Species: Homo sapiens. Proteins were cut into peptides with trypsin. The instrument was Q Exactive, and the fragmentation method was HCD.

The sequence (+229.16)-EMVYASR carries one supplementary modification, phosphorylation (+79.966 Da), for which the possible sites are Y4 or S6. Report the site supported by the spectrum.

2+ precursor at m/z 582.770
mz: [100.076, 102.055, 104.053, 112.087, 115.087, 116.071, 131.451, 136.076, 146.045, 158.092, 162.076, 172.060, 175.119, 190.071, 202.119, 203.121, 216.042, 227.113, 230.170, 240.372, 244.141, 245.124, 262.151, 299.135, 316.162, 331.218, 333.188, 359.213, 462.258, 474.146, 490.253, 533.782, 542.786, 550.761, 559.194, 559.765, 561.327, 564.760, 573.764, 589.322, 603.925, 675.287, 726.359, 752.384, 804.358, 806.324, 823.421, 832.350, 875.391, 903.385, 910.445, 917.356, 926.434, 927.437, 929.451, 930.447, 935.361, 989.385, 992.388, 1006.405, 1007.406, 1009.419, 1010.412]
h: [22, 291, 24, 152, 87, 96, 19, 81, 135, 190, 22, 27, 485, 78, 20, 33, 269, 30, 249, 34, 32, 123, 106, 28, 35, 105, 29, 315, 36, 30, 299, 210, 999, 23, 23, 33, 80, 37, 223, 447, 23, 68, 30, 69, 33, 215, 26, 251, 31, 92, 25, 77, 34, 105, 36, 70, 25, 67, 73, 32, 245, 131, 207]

The signal assigned to y2 at 262.151, b4 at 832.350 and b5 at 903.385 is compatible with Y4 and not with S6. Site assignment: Y4 ((+229.16)-EMVY(+79.97)ASR).

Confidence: 0.99
Fragment annotation: 175.119 -> y1, 589.322 -> b3, 359.213 -> b1, 490.253 -> b2, 102.055 -> immonium E, 216.042 -> immonium Y(ph), 832.350 -> b4, 230.170 -> intact tag, 573.764 -> prec-H2O^2, 806.324 -> y6, 533.782 -> prec-H3PO4^2, 158.092 -> y1-NH3, 112.087 -> immonium R-NH3, 245.124 -> y2-NH3, 262.151 -> y2, 331.218 -> a1, 903.385 -> b5, 136.076 -> immonium Y, 561.327 -> a3, 675.287 -> y5, 462.258 -> a2, 316.162 -> y3-NH3, 804.358 -> a4, 244.141 -> y2-H2O, 875.391 -> a5, 474.146 -> int MVY(+79.97), 333.188 -> y3, 104.053 -> immonium M, 559.194 -> y4-NH3